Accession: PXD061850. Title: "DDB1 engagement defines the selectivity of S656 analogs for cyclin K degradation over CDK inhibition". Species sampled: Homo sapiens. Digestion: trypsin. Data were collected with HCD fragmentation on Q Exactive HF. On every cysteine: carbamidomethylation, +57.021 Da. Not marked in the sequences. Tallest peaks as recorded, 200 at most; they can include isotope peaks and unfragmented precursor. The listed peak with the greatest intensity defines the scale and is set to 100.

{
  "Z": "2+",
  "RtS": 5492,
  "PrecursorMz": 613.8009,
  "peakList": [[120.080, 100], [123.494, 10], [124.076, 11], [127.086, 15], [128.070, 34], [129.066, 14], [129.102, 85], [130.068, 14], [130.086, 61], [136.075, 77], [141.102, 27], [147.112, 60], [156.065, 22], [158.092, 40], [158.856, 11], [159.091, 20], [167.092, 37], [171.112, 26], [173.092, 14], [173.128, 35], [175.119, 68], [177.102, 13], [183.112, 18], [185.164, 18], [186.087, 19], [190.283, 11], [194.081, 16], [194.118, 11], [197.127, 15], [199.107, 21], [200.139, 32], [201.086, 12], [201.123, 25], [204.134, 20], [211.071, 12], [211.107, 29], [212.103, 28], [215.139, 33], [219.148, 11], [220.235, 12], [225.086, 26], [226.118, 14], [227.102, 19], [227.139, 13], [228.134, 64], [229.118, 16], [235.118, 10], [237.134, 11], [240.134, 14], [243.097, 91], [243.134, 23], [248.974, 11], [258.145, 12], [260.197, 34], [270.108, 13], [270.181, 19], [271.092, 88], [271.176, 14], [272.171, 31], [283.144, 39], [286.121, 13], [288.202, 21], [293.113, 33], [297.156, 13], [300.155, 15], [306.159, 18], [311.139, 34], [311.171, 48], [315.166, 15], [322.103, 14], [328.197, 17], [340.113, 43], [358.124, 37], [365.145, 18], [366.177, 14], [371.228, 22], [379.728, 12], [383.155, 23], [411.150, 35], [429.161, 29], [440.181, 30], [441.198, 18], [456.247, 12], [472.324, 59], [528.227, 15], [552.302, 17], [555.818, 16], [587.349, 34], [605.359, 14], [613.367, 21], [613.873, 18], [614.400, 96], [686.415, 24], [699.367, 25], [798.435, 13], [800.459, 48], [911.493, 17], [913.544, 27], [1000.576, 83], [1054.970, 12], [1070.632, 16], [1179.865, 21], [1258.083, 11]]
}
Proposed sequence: [+26.0157]-EDSAVFYELK - 90%
Modified residues: an acetaldehyde adduct on the N-terminus; Theoretical neutral mass: 1225.5867 Da; Bond coverage: 8 of 9; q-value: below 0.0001; From protein: Probable ATP-dependent RNA helicase DDX23 (DDX23, Q9BUQ8); Location: 771-780; Measured neutral mass: 1225.587 Da; Residues the ladder does not order: Y7-E8
Peak annotations: immonium F = 120.08, a1 = 128.07, y1-H2O = 129.10, y1-NH3 = 130.09, immonium Y = 136.08, y1 = 147.11, b1 = 156.07, int. SAV-H2O = 240.13, a2 = 243.10, int. SAV = 258.15, y2 = 260.20, b2 = 271.09, b3-H2O = 340.11, b3 = 358.12, y3-H2O = 371.23, b4-H2O = 411.15, b4 = 429.16, int. FYE = 440.18, b5 = 528.23, y4 = 552.30, y5 = 699.37, y6 = 798.44